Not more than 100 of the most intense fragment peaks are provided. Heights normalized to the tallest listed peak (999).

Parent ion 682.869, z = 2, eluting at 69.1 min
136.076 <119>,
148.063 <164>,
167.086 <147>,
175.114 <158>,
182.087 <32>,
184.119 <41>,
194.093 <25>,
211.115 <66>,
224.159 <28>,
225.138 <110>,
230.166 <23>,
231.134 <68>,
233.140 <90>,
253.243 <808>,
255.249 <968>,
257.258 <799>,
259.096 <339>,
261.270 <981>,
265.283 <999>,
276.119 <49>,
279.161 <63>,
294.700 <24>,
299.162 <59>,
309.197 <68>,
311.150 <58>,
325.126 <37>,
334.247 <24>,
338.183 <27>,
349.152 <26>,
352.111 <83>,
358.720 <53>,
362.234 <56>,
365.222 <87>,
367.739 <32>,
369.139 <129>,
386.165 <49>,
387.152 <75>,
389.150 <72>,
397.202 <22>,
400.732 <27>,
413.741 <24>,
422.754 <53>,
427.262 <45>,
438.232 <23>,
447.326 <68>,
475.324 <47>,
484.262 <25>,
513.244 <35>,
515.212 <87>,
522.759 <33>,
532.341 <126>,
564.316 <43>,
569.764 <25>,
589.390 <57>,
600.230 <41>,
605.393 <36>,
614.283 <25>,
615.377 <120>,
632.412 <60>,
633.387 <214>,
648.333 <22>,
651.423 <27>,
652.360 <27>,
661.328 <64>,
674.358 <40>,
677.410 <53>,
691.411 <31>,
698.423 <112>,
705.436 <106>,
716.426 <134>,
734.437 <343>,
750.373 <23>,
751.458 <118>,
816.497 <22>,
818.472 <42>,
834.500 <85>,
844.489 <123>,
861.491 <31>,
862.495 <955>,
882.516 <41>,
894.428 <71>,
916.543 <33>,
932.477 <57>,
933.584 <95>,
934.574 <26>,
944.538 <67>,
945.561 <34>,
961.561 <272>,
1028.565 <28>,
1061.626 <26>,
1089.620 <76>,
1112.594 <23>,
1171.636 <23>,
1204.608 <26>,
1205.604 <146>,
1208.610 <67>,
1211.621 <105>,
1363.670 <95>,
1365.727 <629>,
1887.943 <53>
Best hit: [TMTpro]-GIGTTQVQQE
Est. probability: 0.99
Modified residues: a TMTpro tag on the N-terminus; Molecular formula: C51[13C]7H98N14[15N]2O21; Monoisotopic mass: 1363.7268 Da; Share of listed intensity explained: 28%; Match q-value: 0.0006
Ions assigned: 148.063 y1; 259.096 y2-NH3; 276.119 y2; 362.234 b1; 386.165 y3-H2O; 387.152 y3-NH3; 447.326 a2; 475.324 b2; 532.341 b3; 605.393 a4; 614.283 y5-NH3; 615.377 b4-H2O; 633.387 b4; 674.358 precursor-NH3++; 716.426 b5-H2O; 734.437 b5; 834.500 a6; 844.489 b6-H2O; 862.495 b6; 944.538 b7-NH3; 961.561 b7; 1061.626 a8; 1089.620 b8

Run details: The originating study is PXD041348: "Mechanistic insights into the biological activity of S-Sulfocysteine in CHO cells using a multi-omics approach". Material from Cricetulus griseus was analysed. Experimental condition: run type: fraction series; strain: CHO-K1 GS; material: cells; extract: tryptic peptides, high pH reversed-phase fraction; fraction: fraction 1. Protein cleavage by trypsin. Measured on timsTOF Pro.